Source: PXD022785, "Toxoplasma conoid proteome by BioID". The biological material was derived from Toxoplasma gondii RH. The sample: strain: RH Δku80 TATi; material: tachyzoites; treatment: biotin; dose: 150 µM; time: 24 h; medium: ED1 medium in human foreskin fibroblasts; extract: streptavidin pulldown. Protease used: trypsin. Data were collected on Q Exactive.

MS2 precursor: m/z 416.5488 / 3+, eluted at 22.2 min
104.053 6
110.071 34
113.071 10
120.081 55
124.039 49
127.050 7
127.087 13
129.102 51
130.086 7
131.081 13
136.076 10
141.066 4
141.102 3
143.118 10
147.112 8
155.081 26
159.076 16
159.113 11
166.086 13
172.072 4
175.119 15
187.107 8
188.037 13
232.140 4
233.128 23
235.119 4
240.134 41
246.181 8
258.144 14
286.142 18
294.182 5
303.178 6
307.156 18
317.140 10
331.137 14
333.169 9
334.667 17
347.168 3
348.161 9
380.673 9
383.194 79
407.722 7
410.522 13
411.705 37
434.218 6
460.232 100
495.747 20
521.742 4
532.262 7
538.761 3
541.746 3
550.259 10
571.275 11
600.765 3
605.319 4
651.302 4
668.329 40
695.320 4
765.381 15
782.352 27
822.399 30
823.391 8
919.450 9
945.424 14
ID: ASVAPGPPHMQR (very strong, 99%)
Mods: none | Molecular formula: C53H86N18O15S | Precursor error: +0.4 ppm | Cleavages seen: 10 of 11 | From protein: Uncharacterized protein (BN1205_011120, B9QIC0) | Neutral mass: 1246.625 Da | Residues whose order the peaks leave open: A1-S2
Peak assignments: y(1) 175.12, y(2) 303.18, y(3) 434.22, y(4) 571.28, y(4)++ 286.14, y(5) 668.33, y(5)++ 334.67, y(6) 765.38, y(6)++ 383.19, y(7) 822.40, y(7)++ 411.71, y(8) 919.45, y(8)++ 460.23, y(9)++ 495.75, b(2) 159.08, b(3) 258.14, y(5)-NH3 651.30, b(2)-H2O 141.07, b(3)-H2O 240.13, a(2) 131.08, internal-PG-CO 127.09, internal-PG 155.08, internal-SV-CO 159.11, internal-SV 187.11, internal-PH 235.12, imm. M 104.05, imm. H 110.07
Probable second peptide in the scan: GM(ox)PYSYYHGR [z=3] - y(2) 232.14, y(4) 532.26, y(5) 695.32, y(6) 782.35, y(7) 945.42